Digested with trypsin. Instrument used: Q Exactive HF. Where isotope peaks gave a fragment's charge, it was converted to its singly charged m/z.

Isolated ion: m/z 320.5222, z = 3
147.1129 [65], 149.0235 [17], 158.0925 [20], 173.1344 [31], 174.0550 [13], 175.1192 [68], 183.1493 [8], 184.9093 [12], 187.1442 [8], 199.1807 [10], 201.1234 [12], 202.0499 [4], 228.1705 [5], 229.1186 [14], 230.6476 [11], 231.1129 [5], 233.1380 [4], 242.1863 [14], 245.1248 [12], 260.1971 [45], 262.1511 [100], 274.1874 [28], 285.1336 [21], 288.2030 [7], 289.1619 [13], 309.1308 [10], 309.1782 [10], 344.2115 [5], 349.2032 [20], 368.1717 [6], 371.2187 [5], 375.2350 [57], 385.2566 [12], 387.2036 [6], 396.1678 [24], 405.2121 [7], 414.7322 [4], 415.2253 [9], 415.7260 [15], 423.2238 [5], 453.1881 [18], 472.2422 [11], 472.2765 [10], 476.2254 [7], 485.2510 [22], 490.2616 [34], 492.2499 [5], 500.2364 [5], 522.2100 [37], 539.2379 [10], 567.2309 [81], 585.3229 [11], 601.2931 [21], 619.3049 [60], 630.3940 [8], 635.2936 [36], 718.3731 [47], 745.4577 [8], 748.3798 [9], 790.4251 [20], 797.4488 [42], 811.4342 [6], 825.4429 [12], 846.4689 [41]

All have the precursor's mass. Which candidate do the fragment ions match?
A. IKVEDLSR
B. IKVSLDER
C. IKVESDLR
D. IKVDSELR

Choose A, IKVEDLSR.

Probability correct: 99%
Interpreted peaks: y1-NH3+ (158.0925), y1+ (175.1192), b2+ (242.1863), y2-NH3+ (245.1248), y2+ (262.1511), y3+ (375.2350), y7-H2O++ (414.7322), y7-NH3++ (415.2253), internal KVED (472.2422), y4+ (490.2616), b5+ (585.3229), y5-H2O+ (601.2931), y5+ (619.3049), y6+ (718.3731), y7+ (846.4689)